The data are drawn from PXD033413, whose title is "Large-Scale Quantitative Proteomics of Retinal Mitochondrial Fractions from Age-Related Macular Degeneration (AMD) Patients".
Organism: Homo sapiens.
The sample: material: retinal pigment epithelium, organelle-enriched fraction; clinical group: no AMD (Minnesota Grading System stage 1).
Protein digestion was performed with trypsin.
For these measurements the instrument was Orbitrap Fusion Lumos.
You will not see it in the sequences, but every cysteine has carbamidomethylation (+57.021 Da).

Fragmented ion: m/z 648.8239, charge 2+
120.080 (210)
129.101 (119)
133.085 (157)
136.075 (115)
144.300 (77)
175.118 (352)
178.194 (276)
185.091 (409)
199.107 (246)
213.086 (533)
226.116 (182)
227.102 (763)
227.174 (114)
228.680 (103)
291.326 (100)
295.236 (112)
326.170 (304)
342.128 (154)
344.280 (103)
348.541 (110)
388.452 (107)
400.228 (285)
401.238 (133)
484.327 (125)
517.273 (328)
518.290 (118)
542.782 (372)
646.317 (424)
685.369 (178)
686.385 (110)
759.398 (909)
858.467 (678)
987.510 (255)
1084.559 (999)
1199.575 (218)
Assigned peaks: 175.118: y1 +R, 517.273: y5, 646.317: y6 +E, 759.398: y7 +L, 858.467: y8 +V, 987.510: y9 +E, 1084.559: y10 +P, 542.782: y10^2, 1199.575: y11 +D, 213.086: b2 +PD, 185.091: a2, 199.107: int PE-CO, 227.102: int PE, 326.170: int PEV, 342.128: int DPE
Top hit: PDPEVLEAVGDR - 99%
Precursor error: -1.9 ppm; Share of listed intensity explained: 71%; Bonds covered: 8 of 11; Source protein: Pre-B-cell leukemia transcription factor-interacting protein 1 (PBXIP1, Q96AQ6); Position in protein: 234-245; Order not fixed by the main ion series: A8-D11